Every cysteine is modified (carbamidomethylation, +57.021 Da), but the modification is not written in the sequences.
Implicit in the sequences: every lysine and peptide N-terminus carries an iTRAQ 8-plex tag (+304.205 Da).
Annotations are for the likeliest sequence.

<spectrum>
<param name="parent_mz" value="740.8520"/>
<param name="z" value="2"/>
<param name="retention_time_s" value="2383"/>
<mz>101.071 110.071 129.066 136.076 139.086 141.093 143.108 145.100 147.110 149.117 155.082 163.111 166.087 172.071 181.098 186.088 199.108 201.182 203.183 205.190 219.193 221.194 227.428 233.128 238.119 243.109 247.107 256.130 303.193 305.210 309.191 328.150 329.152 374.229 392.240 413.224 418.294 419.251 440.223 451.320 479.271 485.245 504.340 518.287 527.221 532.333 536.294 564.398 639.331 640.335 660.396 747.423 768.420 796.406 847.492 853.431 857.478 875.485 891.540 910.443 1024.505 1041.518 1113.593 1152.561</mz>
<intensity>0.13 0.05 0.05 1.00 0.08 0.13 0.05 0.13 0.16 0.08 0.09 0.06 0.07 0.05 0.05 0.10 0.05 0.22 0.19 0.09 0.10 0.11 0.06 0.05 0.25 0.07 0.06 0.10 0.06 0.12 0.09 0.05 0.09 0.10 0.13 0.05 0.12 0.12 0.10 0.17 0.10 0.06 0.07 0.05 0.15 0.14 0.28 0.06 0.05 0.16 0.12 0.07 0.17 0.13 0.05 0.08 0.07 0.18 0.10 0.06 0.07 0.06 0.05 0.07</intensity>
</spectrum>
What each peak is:
ion	m/z
immonium Y	136.08
b3	536.29
a5	768.42
immonium Q	101.07
b5	796.41
b1	392.24
tag ion	305.21
b2	479.27
y2	329.15
b6	853.43
y1	166.09
b9	1024.51
int GGQ	243.11
b10	1152.56
b7	910.44
int GGG	172.07
b3-H2O	518.29
Possible identities:
- SSGPYGGGGQYF [confident, 99%]
Modifications: only the fixed ones
Calculated mass: 1479.6937 Da

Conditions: Sample: Capra hircus. Sample details: strain: Anhui white goat; material: ovary; itraq mix: prepubertal and pubertal ovaries. Proteins were digested with trypsin. Instrument = Q Exactive HF.